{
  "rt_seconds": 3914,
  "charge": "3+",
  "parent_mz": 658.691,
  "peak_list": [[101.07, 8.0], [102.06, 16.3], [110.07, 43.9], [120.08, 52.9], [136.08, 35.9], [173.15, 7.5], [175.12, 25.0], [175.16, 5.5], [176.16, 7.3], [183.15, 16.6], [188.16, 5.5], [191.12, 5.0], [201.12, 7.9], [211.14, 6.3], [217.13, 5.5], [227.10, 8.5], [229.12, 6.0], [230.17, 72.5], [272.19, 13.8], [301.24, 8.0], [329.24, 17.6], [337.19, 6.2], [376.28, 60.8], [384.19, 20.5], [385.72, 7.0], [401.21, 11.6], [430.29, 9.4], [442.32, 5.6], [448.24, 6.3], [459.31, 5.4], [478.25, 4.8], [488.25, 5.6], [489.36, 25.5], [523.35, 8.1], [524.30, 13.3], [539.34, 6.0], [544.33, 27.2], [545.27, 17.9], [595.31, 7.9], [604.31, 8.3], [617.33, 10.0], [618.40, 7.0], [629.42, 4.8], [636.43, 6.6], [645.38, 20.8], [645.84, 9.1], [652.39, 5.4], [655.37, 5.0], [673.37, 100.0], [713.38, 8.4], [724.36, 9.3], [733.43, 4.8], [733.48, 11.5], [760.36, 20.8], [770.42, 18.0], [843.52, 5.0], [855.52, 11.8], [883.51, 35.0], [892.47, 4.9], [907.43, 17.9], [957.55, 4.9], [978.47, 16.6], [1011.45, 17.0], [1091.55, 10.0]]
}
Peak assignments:
673.37	b4
230.17	cleaved tag
120.08	F immonium
883.51	b6
544.33	b3
175.12	y1
645.38	a4
760.36	y7
384.19	y3-NH3
770.42	b5
907.43	y8
545.27	y5
329.24	b1
183.15	int. PI-CO
978.47	y9
102.06	E immonium
855.52	a6
401.21	y3
1091.55	y10
430.29	b2
227.10	int. EP
301.24	a1
101.07	Q immonium
211.14	int. PI
488.25	y4
655.37	b4-H2O
Proposed peptide: [TMT6plex]-VTNEPILAFSQGSPER (prob. 99%)
Modifications: a TMT 6/10/11-plex tag on the N-terminus | Molecular formula: C84[13C]4H141N22[15N]O28 | Calculated mass: 1973.0421 Da | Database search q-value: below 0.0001 | Organism: Mus musculus | Residues the ladder does not order: S10-Q11, P14-E15

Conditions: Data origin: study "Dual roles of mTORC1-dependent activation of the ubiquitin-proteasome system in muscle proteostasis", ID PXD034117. The sample comes from Mus musculus. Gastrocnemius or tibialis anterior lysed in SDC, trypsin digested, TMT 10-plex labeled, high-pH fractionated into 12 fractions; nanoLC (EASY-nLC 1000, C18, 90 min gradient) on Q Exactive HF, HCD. Conditions of this sample: material: skeletal muscle. Cleavage enzyme: trypsin. MS instrument: Q Exactive HF.